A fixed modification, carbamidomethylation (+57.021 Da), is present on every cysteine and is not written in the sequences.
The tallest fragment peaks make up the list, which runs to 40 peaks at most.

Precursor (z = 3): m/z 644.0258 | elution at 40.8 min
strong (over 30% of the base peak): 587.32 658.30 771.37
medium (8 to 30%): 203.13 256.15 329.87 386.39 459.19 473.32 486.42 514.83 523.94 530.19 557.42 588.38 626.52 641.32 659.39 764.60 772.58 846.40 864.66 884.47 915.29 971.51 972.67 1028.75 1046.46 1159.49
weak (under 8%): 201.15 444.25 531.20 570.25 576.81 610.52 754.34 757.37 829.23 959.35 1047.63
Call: TTAEKDEALSLIANGLRK
ID confidence: 99%
Alternative assignments: nothing close
Calculated mass: 1929.0531 Da
Share of listed intensity explained: 83%
Backbone bonds with an ion: 10 of 17
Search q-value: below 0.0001
From protein: Gamma-glutamyl phosphate reductase (proA, P39821)
Residues: 22-39
Explained peaks: 203.13 b2, 256.15 b3-18, 329.87 y6(2+), 386.39 y7(2+), 473.32 y4, 486.42 y9(2+), 514.83 b10-18(2+), 523.94 b10(2+), 570.25 y5-17, 576.81 y16(3+), 587.32 y5, 588.38 y5+i, 610.52 y17(3+), 641.32 y6-17, 658.30 y6, 659.39 y6+i, 754.34 y7-17, 757.37 b7-18, 764.60 y14(2+), 771.37 y7, 846.40 b8, 864.66 y16(2+), 884.47 y8, 915.29 y17(2+), 959.35 b9, 971.51 y9, 972.67 y9+i, 1046.46 b10, 1047.63 b10+i, 1159.49 b11

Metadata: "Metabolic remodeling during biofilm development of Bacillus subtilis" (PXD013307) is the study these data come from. Sample origin: Bacillus subtilis subsp. subtilis NCIB 3610 = ATCC 6051 = DSM 10. Digest: trypsin. The method of fragmentation was HCD. Fragment m/z values are accurate only to about 0.5.